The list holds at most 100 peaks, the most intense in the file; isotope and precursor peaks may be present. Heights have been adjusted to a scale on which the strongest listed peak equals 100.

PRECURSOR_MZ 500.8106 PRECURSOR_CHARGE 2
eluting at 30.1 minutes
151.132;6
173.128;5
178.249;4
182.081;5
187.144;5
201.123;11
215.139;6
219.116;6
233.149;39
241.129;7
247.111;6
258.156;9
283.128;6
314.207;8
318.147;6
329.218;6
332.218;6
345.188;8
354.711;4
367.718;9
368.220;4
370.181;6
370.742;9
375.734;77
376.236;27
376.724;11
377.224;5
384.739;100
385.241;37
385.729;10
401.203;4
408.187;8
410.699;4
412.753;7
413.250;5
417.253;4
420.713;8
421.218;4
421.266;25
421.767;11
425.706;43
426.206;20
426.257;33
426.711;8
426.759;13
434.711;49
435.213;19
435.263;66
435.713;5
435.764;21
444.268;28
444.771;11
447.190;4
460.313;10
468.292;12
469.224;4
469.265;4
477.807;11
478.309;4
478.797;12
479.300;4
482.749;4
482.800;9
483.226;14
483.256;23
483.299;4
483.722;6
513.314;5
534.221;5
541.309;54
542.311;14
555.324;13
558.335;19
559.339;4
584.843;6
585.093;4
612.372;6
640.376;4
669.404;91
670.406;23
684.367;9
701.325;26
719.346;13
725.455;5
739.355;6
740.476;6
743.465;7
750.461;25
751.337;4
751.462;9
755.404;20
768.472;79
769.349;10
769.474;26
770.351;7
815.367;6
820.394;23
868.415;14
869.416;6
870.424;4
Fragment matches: y2 233.149, y3 332.218, y4 460.313, y7 743.465, b2 258.156, b3 345.188, b5 541.309, b6 669.404, b7 768.472, b7++ 384.739, b8++ 435.263, y2-H2O 215.139, y3-H2O 314.207, y7-H2O 725.455, b2-NH3 241.129, b7-H2O 750.461, b7-H2O++ 375.734, b8-H2O++ 426.257, a5 513.314, a7 740.476, VT-CO internal 173.128, VT internal 201.123, KVT internal 329.218, b7-H2O++ isotope 376.236, b7++ isotope 385.241, b8-H2O++ isotope 426.759, b8++ isotope 435.764, b5 isotope 542.311, b6 isotope 670.406, b7-H2O isotope 751.462, b7 isotope 769.474
Best candidate: TRSPVKVTL - secure, 99%
Mods: none; Molecular formula: C44H81N13O13; Calculated mass: 999.6077 Da; Intensity explained: 55%; Measured neutral mass: 999.607 Da

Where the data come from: Taxonomy: Homo sapiens. The sample: material: CD34-enriched hematopoietic progenitor cells from mobilized blood; clinical group: benign (no hematological malignancy); extract: HLA class I peptides (W6/32 immunoaffinity); method: nano-LC-MS/MS, Orbitrap Fusion Lumos, CID, positive. The peptides were not produced by a protease digestion step. Fragmentation technique: CID.